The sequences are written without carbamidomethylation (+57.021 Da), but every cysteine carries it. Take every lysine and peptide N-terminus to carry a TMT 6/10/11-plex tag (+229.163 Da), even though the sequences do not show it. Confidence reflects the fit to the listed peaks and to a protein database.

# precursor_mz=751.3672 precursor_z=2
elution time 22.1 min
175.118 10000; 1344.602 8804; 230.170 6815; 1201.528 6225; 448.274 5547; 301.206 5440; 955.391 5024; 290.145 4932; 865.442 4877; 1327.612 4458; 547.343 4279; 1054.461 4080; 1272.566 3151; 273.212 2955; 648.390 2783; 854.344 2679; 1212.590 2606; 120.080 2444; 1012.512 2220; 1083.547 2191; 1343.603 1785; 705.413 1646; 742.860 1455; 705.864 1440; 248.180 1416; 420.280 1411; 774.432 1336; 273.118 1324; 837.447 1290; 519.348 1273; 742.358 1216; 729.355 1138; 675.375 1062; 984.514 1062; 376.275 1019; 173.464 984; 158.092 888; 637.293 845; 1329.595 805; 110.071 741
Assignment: AFVTGCFAEDR
Conf.: firm
Modified residues: only the fixed ones | Theoretical neutral mass: 1500.7234 Da | Precursor mass error: -2.4 ppm | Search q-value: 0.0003 | Species: Chaetomium thermophilum
Peak assignments: 175.12: y_1, 230.17: intact tag, 1201.53: y_10, 448.27: b_2, 301.21: b_1, 955.39: y_8, 290.15: y_2, 865.44: b_6, 1327.61: b_10, 547.34: b_3, 1054.46: y_9, 273.21: a_1, 648.39: b_4, 854.34: y_7, 1212.59: b_9, 120.08: immonium F, 1012.51: b_7, 1083.55: b_8, 705.41: b_5, 742.86: parent-NH3 2+, 420.28: a_2, 273.12: y_2-NH3, 837.45: a_6, 519.35: a_3, 742.36: parent-H2O 2+, 984.51: a_7, 158.09: y_1-NH3, 637.29: y_5

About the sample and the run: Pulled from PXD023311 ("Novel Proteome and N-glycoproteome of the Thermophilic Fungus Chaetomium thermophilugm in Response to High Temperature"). Taxon: Thermochaetoides thermophila. Digestion protease: trypsin. Precursors were fragmented using HCD; instrument: Q Exactive Plus.